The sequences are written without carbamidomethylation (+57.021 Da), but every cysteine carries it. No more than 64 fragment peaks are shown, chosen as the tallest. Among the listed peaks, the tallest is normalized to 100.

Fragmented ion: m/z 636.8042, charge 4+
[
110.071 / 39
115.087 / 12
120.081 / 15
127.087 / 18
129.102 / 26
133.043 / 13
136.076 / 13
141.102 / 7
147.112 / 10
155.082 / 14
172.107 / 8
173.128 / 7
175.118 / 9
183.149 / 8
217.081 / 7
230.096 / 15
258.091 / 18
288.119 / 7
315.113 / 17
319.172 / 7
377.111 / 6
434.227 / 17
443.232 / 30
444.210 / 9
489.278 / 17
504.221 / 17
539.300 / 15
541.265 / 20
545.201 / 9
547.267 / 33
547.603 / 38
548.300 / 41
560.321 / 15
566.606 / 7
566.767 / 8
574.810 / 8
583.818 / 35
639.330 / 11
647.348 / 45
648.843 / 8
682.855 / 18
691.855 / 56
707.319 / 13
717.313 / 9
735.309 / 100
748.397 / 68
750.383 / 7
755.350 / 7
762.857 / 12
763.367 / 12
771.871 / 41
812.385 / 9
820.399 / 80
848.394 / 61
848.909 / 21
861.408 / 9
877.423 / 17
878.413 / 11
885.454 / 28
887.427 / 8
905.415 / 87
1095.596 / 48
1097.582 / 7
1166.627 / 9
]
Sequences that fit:
  TRMDSSGLGPCSEAPLHTSAGLSGR (high)
Modifications: only the fixed ones
Molecular formula: C102H170N34O38S2
Calculated mass: 2543.1857 Da
Precursor mass error: +0.8 ppm
Bonds covered: 15 of 24
Precursor neutral mass: 2543.188 Da
Order taken from the database: T1-D4, S5-G7, S12-E13, P15-L16, G21-L22, S23-G24
Matched peaks:
mz,ion
110.071,imm H
127.087,internal GP-CO
133.043,imm C(cam)
155.082,internal GP
175.118,y(1)
217.081,internal SE
230.096,internal PC-CO
258.091,internal PC
288.119,internal SEA
315.113,internal GPC
319.172,y(3)
377.111,internal CSE
434.227,y(9)-H2O²⁺
443.232,y(9)²⁺
444.210,b(9)-H2O²⁺
489.278,y(5)
504.221,b(4)
539.300,y(11)-H2O²⁺
545.201,internal PCSEA
547.267,y(16)³⁺
547.603,y(16)³⁺+i
548.300,y(11)²⁺
560.321,y(6)
574.810,y(12)-H2O²⁺
583.818,y(12)²⁺
639.330,y(13)-H2O²⁺
647.348,y(7)
682.855,y(14)-H2O²⁺
691.855,y(14)²⁺
707.319,a(7)
735.309,b(7)
748.397,y(8)
771.871,y(15)²⁺
820.399,y(16)²⁺
848.394,b(8)
848.909,y(17)²⁺
877.423,a(9)
885.454,y(9)
905.415,b(9)
1095.596,y(11)
1166.627,y(12)

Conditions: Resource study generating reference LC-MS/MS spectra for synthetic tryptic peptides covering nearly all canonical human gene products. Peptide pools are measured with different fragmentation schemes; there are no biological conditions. Fragmented using HCD. The sample consists of synthetic peptides.